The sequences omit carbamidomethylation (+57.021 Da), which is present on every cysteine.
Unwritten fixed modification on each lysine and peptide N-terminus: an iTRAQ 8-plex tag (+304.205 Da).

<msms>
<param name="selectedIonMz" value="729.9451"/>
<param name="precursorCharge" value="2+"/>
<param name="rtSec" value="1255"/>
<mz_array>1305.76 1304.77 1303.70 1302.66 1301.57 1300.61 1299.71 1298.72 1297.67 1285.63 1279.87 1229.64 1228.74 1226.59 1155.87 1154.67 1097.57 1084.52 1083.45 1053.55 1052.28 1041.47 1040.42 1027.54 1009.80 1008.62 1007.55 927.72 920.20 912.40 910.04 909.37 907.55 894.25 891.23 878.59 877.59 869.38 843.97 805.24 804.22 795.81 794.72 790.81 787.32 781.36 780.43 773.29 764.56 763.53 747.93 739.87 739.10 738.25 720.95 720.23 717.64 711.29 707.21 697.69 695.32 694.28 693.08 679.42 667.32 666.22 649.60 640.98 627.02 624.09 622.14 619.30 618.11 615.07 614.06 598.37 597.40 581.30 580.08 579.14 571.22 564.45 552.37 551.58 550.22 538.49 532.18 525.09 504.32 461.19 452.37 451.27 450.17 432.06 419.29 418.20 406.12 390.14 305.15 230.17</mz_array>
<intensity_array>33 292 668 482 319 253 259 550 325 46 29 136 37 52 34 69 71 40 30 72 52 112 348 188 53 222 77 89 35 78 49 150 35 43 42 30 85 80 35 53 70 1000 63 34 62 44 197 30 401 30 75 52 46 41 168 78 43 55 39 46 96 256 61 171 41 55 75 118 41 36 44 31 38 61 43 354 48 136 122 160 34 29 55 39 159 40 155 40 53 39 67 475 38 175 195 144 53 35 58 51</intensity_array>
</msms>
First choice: GGIFTEVK
Estimated probability: 99%
Next best: none close
Elemental formula: C53[13C]14H111N15[15N]2O18 | Matched intensity: 22% | Cleavages seen: 5 of 7 | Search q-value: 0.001 | Protein: Ubiquitin-activating enzyme E1 1 (UBA1, P22515) | Location: 252-259 | Residues whose order the peaks leave open: F4-E6
Assignments: b2 = 419.29, y1 = 451.27, y1 M+1 = 452.37, a3 = 504.32, b3 = 532.18, y2 = 550.22, y3 or b4 = 679.42, prec-H2O++ = 720.95, y4 or b5 = 780.43, b6 = 909.37, y5 = 927.72, b7 = 1008.62, b7 M+1 = 1009.80, y6 = 1040.42, y6 M+1 = 1041.47, y7 = 1097.57

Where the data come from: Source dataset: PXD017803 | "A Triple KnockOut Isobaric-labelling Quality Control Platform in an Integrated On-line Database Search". The sample was taken from Saccharomyces cerevisiae. The study presents a quality control platform for isobaric-tag (TMTpro) quantification built on a Triple Knock-Out yeast digest standard, in which knockout channels reveal ratio compression from ion interference. Labelled standard digests are acquired with different acquisition methods to compare interference and instrument performance. Cleavage enzyme: trypsin. Fragmentation was done with CID. Fragment masses are of low resolution, good to about 0.5 m/z.